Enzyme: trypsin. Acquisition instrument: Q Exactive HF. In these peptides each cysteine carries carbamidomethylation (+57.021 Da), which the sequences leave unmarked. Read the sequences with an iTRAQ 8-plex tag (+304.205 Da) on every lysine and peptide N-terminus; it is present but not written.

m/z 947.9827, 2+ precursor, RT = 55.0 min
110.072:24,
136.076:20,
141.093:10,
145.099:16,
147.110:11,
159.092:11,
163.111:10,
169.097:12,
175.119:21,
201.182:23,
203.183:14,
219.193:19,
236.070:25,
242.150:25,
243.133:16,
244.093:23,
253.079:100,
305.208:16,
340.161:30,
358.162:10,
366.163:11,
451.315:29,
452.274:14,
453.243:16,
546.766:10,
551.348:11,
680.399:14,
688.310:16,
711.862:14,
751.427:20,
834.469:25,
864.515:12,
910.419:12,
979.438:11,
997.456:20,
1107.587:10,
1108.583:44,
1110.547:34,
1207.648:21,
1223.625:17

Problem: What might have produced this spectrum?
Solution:
1. FVEAIEDVPAGNICG, 0.99

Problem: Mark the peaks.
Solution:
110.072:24 ?,
136.076:20 ?,
141.093:10 ?,
145.099:16 ?,
147.110:11 ?,
159.092:11 ?,
163.111:10 ?,
169.097:12 ?,
175.119:21 ?,
201.182:23 ?,
203.183:14 ?,
219.193:19 ?,
236.070:25 y2,
242.150:25 ?,
243.133:16 ?,
244.093:23 ?,
253.079:100 ?,
305.208:16 ?,
340.161:30 int. PAGN,
358.162:10 int. IED,
366.163:11 ?,
451.315:29 ?,
452.274:14 b1,
453.243:16 int. PAGNI,
546.766:10 ?,
551.348:11 b2,
680.399:14 b3,
688.310:16 y7,
711.862:14 ?,
751.427:20 b4,
834.469:25 ?,
864.515:12 b5,
910.419:12 ?,
979.438:11 ?,
997.456:20 ?,
1107.587:10 ?,
1108.583:44 b7,
1110.547:34 ?,
1207.648:21 b8,
1223.625:17 ?

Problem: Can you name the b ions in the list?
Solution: b1, b2, b3, b4, b5, b7 and b8.